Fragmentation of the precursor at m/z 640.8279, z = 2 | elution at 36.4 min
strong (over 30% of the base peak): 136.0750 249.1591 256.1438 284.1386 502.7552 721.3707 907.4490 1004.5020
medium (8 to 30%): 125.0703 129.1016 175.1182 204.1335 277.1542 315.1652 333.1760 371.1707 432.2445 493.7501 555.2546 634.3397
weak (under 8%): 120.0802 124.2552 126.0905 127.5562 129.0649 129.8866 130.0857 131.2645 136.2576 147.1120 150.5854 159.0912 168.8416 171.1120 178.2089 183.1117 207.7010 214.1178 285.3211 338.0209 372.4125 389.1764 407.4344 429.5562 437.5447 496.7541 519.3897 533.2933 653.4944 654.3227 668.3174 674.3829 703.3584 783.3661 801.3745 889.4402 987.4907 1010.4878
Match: YIPWSTTVEGK
Confidence: 0.99
Monoisotopic mass: 1279.6449 Da | Precursor error: -2.8 ppm | Backbone bonds with an ion: 9 of 10 | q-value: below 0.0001 | Organism: Flavobacterium johnsoniae | Observed mass: 1279.641 Da | Order not fixed by the main ion series: Y1-I2
Peak annotations: 721.3707 y7; 249.1591 a2; 502.7552 y9++; 1004.5020 y9; 907.4490 y8; 136.0750 Y immonium; 256.1438 int. PW-CO; 284.1386 int. PW; 204.1335 y2; 333.1760 y3; 129.1016 y1-H2O; 634.3397 y6; 277.1542 b2; 371.1707 int. PWS; 432.2445 y4; 493.7501 y9-H2O++; 315.1652 y3-H2O; 533.2933 y5; 147.1120 y1; 159.0912 W immonium; 889.4402 y8-H2O; 130.0857 y1-NH3; 703.3584 y7-H2O

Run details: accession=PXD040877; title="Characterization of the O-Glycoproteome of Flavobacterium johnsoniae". Sample species: Flavobacterium johnsoniae UW101. Sample conditions: strain: UW101; extract: SDS-PAGE gel bands, trypsin digest. Cleaved with trypsin. The spectra were recorded on Orbitrap Fusion Lumos.